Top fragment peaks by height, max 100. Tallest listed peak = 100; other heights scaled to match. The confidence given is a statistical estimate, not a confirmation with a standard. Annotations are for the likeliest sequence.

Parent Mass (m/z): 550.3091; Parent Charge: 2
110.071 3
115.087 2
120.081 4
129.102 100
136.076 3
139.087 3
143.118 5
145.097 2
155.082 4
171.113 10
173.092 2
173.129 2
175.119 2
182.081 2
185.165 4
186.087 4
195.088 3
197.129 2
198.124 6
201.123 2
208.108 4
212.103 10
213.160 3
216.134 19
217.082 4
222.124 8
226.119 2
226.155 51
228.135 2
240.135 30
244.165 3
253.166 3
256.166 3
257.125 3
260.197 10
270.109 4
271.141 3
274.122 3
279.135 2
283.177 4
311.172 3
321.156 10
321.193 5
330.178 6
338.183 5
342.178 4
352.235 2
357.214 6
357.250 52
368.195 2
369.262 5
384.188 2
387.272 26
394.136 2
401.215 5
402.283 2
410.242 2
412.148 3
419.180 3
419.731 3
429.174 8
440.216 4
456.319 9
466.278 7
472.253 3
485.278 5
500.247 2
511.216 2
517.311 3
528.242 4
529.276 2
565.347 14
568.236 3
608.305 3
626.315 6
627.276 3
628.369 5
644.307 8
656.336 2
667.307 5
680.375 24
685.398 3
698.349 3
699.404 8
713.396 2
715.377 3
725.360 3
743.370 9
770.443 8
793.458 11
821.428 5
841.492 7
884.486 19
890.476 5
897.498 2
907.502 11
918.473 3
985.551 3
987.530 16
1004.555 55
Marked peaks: 260.197 y2, 357.250 y3, 456.319 y4, 628.369 y6, 699.404 y7, 770.443 y8, 884.486 y9, 216.134 b2, 330.178 b3, 401.215 b4, 472.253 b5, 529.276 b6, 644.307 b7, 743.370 b8, 198.124 b2-H2O, 384.188 b4-NH3, 627.276 b7-NH3, 725.360 b8-H2O, 715.377 a8, 257.125 NAA internal
First choice: SKNAAGDVPKL, 0.99
Modifications: none | Elemental formula: C47H82N14O16 | Error: +0.3 ppm | Explained intensity: 23% | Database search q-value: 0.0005 | From protein: Nucleolin homolog 1 (nucl-1, O45181) | Residues: 365-375 | Organism: Caenorhabditis elegans | Specificity: one end was not made by the enzyme | Order not shown by the fragments: S1-K2, K10-L11

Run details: The biological material was derived from Caenorhabditis elegans. Sample details: strain: syp-4::ha(ie29); gfp::cosa-1(meIs8); genotype: HA-tagged SYP-4, GFP-tagged COSA-1; material: meiotic nuclei from germline; time: young adult (48 hours after L1); medium: peptone-enriched nematode growth medium with E. coli OP50; treatment: bait: anti-HA antibody (SYP-4::HA); extract: anti-HA immunoprecipitation, in-gel digestion. Digestion protease: chymotrypsin.